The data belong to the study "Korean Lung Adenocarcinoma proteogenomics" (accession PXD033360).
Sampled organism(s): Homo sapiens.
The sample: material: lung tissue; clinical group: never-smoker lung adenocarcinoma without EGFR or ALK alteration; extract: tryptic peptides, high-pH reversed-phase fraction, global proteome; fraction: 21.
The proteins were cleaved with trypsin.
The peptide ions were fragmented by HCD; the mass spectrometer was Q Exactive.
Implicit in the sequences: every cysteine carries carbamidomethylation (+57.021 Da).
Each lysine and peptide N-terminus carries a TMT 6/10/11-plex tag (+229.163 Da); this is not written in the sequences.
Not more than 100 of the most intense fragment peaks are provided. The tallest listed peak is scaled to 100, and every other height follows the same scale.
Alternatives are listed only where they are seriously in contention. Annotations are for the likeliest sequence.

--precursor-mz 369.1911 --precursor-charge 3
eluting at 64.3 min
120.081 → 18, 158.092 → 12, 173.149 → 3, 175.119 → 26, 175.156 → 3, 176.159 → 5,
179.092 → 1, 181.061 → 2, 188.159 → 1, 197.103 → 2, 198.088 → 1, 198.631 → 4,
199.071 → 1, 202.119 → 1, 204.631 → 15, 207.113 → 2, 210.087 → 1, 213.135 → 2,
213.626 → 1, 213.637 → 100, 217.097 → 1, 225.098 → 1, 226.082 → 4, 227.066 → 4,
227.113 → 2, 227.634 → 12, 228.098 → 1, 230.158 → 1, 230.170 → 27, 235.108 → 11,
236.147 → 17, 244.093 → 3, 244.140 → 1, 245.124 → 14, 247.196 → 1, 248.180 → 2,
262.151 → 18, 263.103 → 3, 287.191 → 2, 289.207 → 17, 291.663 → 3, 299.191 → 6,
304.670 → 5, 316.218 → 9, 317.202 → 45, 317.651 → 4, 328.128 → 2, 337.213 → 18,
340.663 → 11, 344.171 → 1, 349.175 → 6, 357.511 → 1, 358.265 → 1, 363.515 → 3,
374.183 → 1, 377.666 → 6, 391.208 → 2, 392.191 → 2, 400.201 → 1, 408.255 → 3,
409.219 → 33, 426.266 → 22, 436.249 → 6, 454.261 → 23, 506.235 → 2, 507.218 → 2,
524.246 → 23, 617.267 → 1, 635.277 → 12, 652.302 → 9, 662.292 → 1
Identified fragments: b1 (317.20); y3 (409.22); intact tag (230.17); y1 (175.12); y4 (524.25); b2 (454.26); a2 (426.27); immonium F (120.08); y2 (262.15); a1 (289.21); y2-NH3 (245.12); y5-NH3 (635.28); b2++ (227.63); y1-NH3 (158.09); internal FS (235.11); b4-NH3++ (340.66); y5 (652.30); b4++ (349.18); b2-H2O (436.25); y5-H2O++ (317.65); internal DF (263.10); parent-NH3+++ (363.52); b3++ (291.66); internal QD (244.09); y3-NH3 (392.19); internal FS-CO (207.11); y4-H2O (506.24); y4-NH3 (507.22); y3-H2O (391.21); internal FS-H2O (217.10); y2-H2O (244.14)
Call: SHQDFSR [secure, 99%]
PTMs: only the fixed ones
Formula: C44[13C]4H73N14[15N]O15
Calculated monoisotopic mass: 1104.5515 Da
Precursor error: -0.0 ppm
Matched intensity: 61%
Backbone bonds with an ion: 6 of 6
Protein match: Cytoskeleton-associated protein 4 (CKAP4, Q07065)
Measured neutral mass: 1104.551 Da
Order taken from the database: none